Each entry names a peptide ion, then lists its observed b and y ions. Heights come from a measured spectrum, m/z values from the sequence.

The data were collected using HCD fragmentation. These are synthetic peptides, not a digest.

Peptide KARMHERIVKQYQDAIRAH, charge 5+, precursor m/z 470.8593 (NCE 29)
[
156.077;100% (y1),
284.172;50% (y5²⁺),
682.363;33% (y6),
487.246;29% (y8²⁺),
625.369;29% (b10²⁺),
496.299;25% (y4),
595.318;25% (b14³⁺),
383.215;21% (y3),
567.336;21% (y5),
417.249;12% (b10³⁺),
459.935;12% (b11³⁺),
341.685;8% (y6²⁺),
405.714;8% (y7²⁺),
514.289;8% (b12³⁺),
576.316;8% (y14³⁺),
689.398;8% (b11²⁺),
227.114;4% (y2),
312.674;4% (b5²⁺),
810.422;4% (y7)
]

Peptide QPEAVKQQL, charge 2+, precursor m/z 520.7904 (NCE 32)
[
516.314;100% (y4),
132.102;60% (y1),
455.243;57% (b8²⁺),
615.382;34% (y5),
260.160;31% (y2),
686.420;26% (y6),
815.462;24% (y7),
456.761;21% (y8²⁺),
781.420;19% (b7),
653.362;17% (b6),
388.219;16% (y3),
909.479;5% (b8),
355.161;3% (b3)
]

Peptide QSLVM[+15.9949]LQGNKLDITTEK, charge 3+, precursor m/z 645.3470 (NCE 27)
[
753.895;100% (y13²⁺),
680.378;47% (y12²⁺),
803.429;47% (y14²⁺),
859.971;27% (y15²⁺),
559.806;22% (y10²⁺),
706.362;19% (y6),
903.487;18% (y16²⁺),
623.836;17% (y11²⁺),
819.446;15% (y7),
591.335;12% (y5),
147.113;11% (y1),
216.098;10% (b2),
478.251;7% (y4),
614.840;7% (b11²⁺),
329.182;6% (b3),
377.203;6% (y3),
1118.605;6% (y10),
276.155;4% (y2),
474.274;4% (y8²⁺),
428.250;3% (b4),
531.295;3% (y9²⁺),
672.353;3% (b12²⁺),
947.541;3% (y8),
575.286;2% (b5),
894.464;2% (b16²⁺),
1061.584;2% (y9),
1246.664;2% (y11),
688.370;1% (b6),
816.428;1% (b7),
1359.748;1% (y12)
]

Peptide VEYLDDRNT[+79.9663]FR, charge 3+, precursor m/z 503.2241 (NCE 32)
[
322.187;100% (y2),
229.118;99% (b2),
175.119;83% (y1),
640.277;49% (y9²⁺),
444.690;32% (y6²⁺),
704.798;20% (y10²⁺),
558.745;18% (y8²⁺),
392.182;13% (b3),
387.176;12% (y5²⁺),
502.203;10% (y7²⁺),
252.104;8% (y3²⁺)
]

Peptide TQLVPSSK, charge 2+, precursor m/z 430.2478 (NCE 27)
[
418.230;100% (y4),
630.382;83% (y6),
230.114;58% (b2),
517.298;28% (y5),
343.198;15% (b3),
234.145;4% (y2),
321.177;3% (y3),
379.724;3% (y7²⁺),
442.266;3% (b4),
758.441;3% (y7),
147.113;2% (y1)
]

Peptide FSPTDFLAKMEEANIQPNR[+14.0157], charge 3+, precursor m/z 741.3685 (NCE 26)
[
994.499;100% (y17²⁺),
400.230;98% (y3),
528.289;67% (y4),
235.108;37% (b2),
945.973;35% (y16²⁺),
895.449;30% (y15²⁺),
641.373;28% (y5),
755.416;26% (y6),
837.935;22% (y14²⁺),
764.401;20% (y13²⁺),
707.859;17% (y12²⁺),
791.366;15% (b14²⁺),
672.340;13% (y11²⁺),
826.453;13% (y7),
955.496;11% (y8),
847.908;9% (b15²⁺),
1038.015;9% (y18²⁺),
189.135;4% (y1),
378.212;4% (y6²⁺),
433.208;4% (b4),
808.388;4% (b7),
1215.579;4% (y10),
321.190;2% (y5²⁺),
413.730;2% (y7²⁺),
548.235;2% (b5)
]

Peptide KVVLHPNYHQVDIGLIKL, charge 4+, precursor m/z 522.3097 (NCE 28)
[
477.589;100% (b12³⁺),
406.224;89% (b10³⁺),
503.952;89% (y13³⁺),
260.197;78% (y2),
543.386;63% (y5),
800.933;63% (b14²⁺),
857.475;52% (b15²⁺),
534.291;48% (b14³⁺),
544.804;48% (b9²⁺),
577.382;41% (b5),
771.497;41% (y7),
439.247;37% (b11³⁺),
653.379;37% (y17³⁺),
715.881;30% (b12²⁺),
608.833;26% (b10²⁺),
755.425;26% (y13²⁺),
132.102;22% (y1),
289.195;22% (b5²⁺),
620.356;22% (y16³⁺),
656.471;22% (y6),
373.281;19% (y3),
440.323;15% (b4),
515.284;15% (b13³⁺),
363.538;11% (b9³⁺),
499.816;11% (y9²⁺),
658.367;11% (b11²⁺),
870.566;11% (y8),
328.739;7% (y6²⁺),
486.365;7% (y4),
571.986;7% (b15³⁺),
549.639;4% (y14³⁺),
587.333;4% (y15³⁺),
914.017;4% (b16²⁺)
]

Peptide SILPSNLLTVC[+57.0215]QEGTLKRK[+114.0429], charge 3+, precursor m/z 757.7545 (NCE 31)
[
979.528;100% (y16²⁺),
201.123;55% (b2),
773.922;31% (y12²⁺),
931.002;24% (y15²⁺),
717.380;23% (y11²⁺),
887.486;19% (y14²⁺),
1036.070;16% (y17²⁺),
1233.637;13% (y9),
830.464;10% (y13²⁺),
1433.753;10% (y11),
314.207;8% (b3),
617.322;8% (y9²⁺),
816.505;8% (y6),
666.856;6% (y10²⁺),
1073.606;5% (y8),
261.156;4% (y1),
417.257;4% (y2),
945.548;4% (y7),
1332.705;4% (y10),
408.756;2% (y6²⁺),
545.352;2% (y3),
658.436;2% (y4),
1546.837;2% (y12)
]

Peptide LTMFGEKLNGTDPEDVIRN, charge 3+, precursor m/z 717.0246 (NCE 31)
[
842.437;100% (y7),
421.722;69% (y7²⁺),
215.139;41% (b2),
902.447;37% (y16²⁺),
967.967;31% (y17²⁺),
616.341;29% (y5),
828.913;25% (y15²⁺),
501.314;20% (y4),
745.384;16% (y6),
957.464;14% (y8),
402.246;13% (y3),
1229.576;13% (y11),
1018.491;12% (y18²⁺),
289.162;11% (y2),
1115.533;9% (y10),
1307.630;9% (b12),
735.881;8% (y13²⁺),
133.061;7% (y1),
1342.660;6% (y12),
346.180;5% (b3),
479.235;5% (y8²⁺),
920.491;5% (b8),
800.402;4% (y14²⁺),
807.407;4% (b7),
1058.511;4% (y9),
546.281;2% (b10²⁺),
654.319;2% (b12²⁺),
1034.534;2% (b9),
1091.555;2% (b10),
493.248;1% (b4),
1192.603;1% (b11)
]

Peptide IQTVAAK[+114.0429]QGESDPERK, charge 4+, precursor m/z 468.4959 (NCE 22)
[
543.945;100% (y14³⁺),
715.355;99% (y12²⁺),
265.158;94% (y4²⁺),
242.150;42% (b2),
459.220;38% (y8²⁺),
523.249;38% (y9²⁺),
679.837;25% (y11²⁺),
586.631;24% (y15³⁺),
644.318;20% (y10²⁺),
453.560;19% (y11³⁺),
510.262;18% (y13³⁺),
477.239;17% (y12³⁺),
671.833;16% (b12²⁺),
529.309;14% (y4),
429.881;10% (y10³⁺),
343.198;9% (b3),
513.303;8% (b5),
366.188;6% (y6²⁺),
442.266;6% (b4),
584.340;6% (b6),
764.889;5% (y13²⁺),
731.368;4% (y6),
303.214;3% (y2),
413.743;3% (b7²⁺),
570.804;3% (b10²⁺),
575.624;3% (b15³⁺),
147.113;2% (y1),
152.111;2% (y2²⁺),
430.709;2% (y7²⁺),
477.772;2% (b8²⁺),
826.478;2% (b7),
917.432;1% (y8)
]